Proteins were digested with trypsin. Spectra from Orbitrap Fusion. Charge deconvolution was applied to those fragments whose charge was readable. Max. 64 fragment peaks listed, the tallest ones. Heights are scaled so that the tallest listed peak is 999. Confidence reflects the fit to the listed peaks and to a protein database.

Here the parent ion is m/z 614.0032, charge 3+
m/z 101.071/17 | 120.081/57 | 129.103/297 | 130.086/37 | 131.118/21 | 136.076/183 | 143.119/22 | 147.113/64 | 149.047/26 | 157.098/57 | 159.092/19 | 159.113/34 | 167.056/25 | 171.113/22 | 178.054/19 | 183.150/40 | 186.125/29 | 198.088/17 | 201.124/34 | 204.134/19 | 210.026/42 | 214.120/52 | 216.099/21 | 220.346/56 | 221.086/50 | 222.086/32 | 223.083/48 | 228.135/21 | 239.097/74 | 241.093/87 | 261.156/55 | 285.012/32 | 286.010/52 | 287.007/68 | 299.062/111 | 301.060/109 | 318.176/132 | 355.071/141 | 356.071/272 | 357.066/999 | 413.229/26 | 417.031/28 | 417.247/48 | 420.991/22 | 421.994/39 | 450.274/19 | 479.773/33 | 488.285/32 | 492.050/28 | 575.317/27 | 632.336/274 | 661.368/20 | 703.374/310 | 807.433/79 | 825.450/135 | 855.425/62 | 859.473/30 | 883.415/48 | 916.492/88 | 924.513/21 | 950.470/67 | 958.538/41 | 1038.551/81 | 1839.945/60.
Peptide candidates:
- TPIGSIAGAGVGGVAGSAVGGGK - 0.99
Elemental formula: C78H134N24O27 | Theoretical neutral mass: 1838.9850 Da | Backbone bonds with an ion: 13 of 22 | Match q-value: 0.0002 | Order taken from the database: T1-G10
Fragment matches: y1-18 129.10 | y1-17 130.09 | y1 147.11 | a2 171.11 | y2-18 186.13 | AGS-18 internal 198.09 | y2 204.13 | GVG internal 214.12 | AGS internal 216.10 | AGV internal 228.14 | y3 261.16 | y4 318.18 | y5 417.25 | y6 488.29 | y7 575.32 | y8 632.34 | y9 703.37 | b10-18 807.43 | b10 825.45 | y11 859.47 | y12 916.49 | b11 924.51 | b13 1038.55